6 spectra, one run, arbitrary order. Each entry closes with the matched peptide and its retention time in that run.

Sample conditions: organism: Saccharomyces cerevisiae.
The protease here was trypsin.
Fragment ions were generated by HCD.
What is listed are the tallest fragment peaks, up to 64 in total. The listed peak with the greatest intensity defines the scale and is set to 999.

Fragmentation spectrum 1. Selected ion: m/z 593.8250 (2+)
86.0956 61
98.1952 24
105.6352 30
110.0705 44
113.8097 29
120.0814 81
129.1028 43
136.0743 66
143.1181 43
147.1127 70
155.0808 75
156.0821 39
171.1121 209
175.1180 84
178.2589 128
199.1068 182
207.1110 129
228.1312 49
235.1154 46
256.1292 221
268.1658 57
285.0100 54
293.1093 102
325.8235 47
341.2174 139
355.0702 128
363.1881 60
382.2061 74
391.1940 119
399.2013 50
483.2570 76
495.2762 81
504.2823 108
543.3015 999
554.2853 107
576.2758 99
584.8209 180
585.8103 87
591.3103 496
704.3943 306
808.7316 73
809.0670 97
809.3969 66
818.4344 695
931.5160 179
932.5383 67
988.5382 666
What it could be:
1) TPGLNLSISER | 99%
Ion assignments: 543.3015 -> y10++, 818.4344 -> y7+, 988.5382 -> y9+, 591.3103 -> y5+, 704.3943 -> y6+, 256.1292 -> b3+, 171.1121 -> a2+, 199.1068 -> b2+, 584.8209 -> parent-H2O++, 931.5160 -> y8+, 341.2174 -> int(LNL), 391.1940 -> y3+, 504.2823 -> y4+, 175.1180 -> y1+, 483.2570 -> b5+, 155.0808 -> int(PG), 382.2061 -> int(PGLN), 86.0956 -> immonium L/I, 268.1658 -> int(PGL), 228.1312 -> a3+
Elution time: 78.8 minutes

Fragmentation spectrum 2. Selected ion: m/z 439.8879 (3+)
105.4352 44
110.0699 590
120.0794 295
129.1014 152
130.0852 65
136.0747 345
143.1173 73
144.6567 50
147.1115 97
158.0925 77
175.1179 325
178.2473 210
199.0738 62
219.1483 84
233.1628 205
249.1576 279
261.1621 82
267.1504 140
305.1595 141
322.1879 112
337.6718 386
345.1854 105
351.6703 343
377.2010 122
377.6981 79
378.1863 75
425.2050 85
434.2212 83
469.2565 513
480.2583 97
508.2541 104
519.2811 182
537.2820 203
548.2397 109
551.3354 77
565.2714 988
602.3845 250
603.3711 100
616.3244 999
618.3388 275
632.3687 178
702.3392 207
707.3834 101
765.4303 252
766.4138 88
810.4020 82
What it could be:
1) RSTYGHFFFR | 99%
Ion assignments: 616.3244 -> y4+, 565.2714 -> b5+, 110.0699 -> immonium H, 469.2565 -> y3+, 136.0747 -> immonium Y, 351.6703 -> b6++, 175.1179 -> y1+, 120.0794 -> immonium F, 702.3392 -> b6+, 537.2820 -> a5+, 305.1595 -> y2-NH3+, 377.2010 -> y5++, 322.1879 -> y2+, 548.2397 -> b5-NH3+, 345.1854 -> b3+, 508.2541 -> b4+, 480.2583 -> a4+, 425.2050 -> b7++, 810.4020 -> y6+, 158.0925 -> y1-NH3+
Elution time: 75.7 minutes

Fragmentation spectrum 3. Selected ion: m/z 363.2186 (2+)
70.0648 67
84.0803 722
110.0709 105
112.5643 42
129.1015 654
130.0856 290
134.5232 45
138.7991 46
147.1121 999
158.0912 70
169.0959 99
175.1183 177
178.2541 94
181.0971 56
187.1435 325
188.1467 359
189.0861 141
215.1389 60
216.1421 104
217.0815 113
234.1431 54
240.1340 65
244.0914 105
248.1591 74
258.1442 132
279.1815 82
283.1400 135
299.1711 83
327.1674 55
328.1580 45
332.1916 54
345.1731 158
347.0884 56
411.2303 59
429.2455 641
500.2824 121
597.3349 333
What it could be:
1) KPAPGQK | 99%
Ion assignments: 147.1121 -> y1+, 84.0803 -> immonium K-NH3, 129.1015 -> y1-H2O+, 429.2455 -> y4+, 597.3349 -> y6+, 130.0856 -> y1-NH3+, 283.1400 -> int(PGQ), 258.1442 -> y2-NH3+, 500.2824 -> y5+, 169.0959 -> int(PA), 299.1711 -> y6++, 279.1815 -> b3-H2O+, 70.0648 -> immonium P, 332.1916 -> y3+
Elution time: 21.8 minutes

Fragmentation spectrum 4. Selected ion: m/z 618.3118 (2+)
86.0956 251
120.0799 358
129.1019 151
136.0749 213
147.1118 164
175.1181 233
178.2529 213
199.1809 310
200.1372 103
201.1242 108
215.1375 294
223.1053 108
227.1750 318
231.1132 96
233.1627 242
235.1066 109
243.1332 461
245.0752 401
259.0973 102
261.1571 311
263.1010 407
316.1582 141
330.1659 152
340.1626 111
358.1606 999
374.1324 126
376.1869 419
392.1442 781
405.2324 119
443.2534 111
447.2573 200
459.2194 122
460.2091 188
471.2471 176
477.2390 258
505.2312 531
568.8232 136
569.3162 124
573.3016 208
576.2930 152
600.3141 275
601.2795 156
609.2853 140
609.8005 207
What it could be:
1) DLELFIEDNK | 95%
Ion assignments: 358.1606 -> b3+, 505.2312 -> y4+, 376.1869 -> y3+, 120.0799 -> immonium F, 261.1571 -> y2+, 600.3141 -> b5-H2O+, 86.0956 -> immonium L/I, 609.8005 -> parent-NH3++, 471.2471 -> b4+, 147.1118 -> y1+, 601.2795 -> y5-NH3+, 330.1659 -> a3+, 129.1019 -> y1-H2O+, 443.2534 -> a4+, 201.1242 -> a2+
Elution time: 72.8 minutes

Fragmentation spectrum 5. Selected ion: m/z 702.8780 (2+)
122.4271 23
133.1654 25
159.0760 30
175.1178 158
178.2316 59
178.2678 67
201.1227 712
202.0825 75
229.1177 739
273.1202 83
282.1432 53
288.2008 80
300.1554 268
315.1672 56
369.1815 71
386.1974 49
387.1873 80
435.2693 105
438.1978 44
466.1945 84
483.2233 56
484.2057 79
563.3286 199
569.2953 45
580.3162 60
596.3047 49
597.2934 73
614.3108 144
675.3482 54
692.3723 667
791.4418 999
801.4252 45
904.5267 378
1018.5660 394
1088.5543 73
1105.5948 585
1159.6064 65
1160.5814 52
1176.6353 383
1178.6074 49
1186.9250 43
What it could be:
1) DLASNLVEQFLR | 99%
Ion assignments: 791.4418 -> y6+, 229.1177 -> b2+, 201.1227 -> a2+, 692.3723 -> y5+, 1105.5948 -> y9+, 1018.5660 -> y8+, 1176.6353 -> y10+, 904.5267 -> y7+, 300.1554 -> b3+, 563.3286 -> y4+, 175.1178 -> y1+, 614.3108 -> b6+, 435.2693 -> y3+, 273.1202 -> int(ASN), 387.1873 -> b4+, 288.2008 -> y2+, 484.2057 -> b5-NH3+, 202.0825 -> int(SN), 597.2934 -> b6-NH3+, 1088.5543 -> y9-NH3+, 369.1815 -> b4-H2O+, 1159.6064 -> y10-NH3+, 580.3162 -> y10-NH3++, 483.2233 -> b5-H2O+, 315.1672 -> int(SNL), 675.3482 -> y5-NH3+, 282.1432 -> b3-H2O+, 596.3047 -> b6-H2O+, 159.0760 -> int(AS)
Elution time: 111.6 minutes

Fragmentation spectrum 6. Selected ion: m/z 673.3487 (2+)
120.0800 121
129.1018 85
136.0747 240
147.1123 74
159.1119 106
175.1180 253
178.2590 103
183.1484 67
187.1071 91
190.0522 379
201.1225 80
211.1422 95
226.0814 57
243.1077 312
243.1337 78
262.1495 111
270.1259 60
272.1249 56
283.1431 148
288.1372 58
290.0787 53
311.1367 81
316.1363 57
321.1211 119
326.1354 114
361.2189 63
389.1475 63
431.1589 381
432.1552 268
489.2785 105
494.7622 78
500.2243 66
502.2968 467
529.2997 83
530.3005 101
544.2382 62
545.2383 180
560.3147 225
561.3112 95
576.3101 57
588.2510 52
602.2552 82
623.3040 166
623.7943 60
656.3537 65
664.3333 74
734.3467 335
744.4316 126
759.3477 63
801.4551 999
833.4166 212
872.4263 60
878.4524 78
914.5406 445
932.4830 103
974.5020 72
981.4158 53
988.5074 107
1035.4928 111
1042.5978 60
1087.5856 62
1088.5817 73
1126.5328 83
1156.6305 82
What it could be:
1) [+42.0106]-M[+15.9949]NQLGALAQVSR | 99%
Ion assignments: 801.4551 -> y8+, 914.5406 -> y9+, 190.0522 -> b1+, 432.1552 -> b3+, 175.1180 -> y1+, 560.3147 -> y5+, 545.2383 -> b4+, 744.4316 -> y7+, 262.1495 -> y2+, 489.2785 -> y4+, 1156.6305 -> y11+, 602.2552 -> b5+, 664.3333 -> parent-H2O++, 361.2189 -> y3+, 1042.5978 -> y10+
Elution time: 86.8 minutes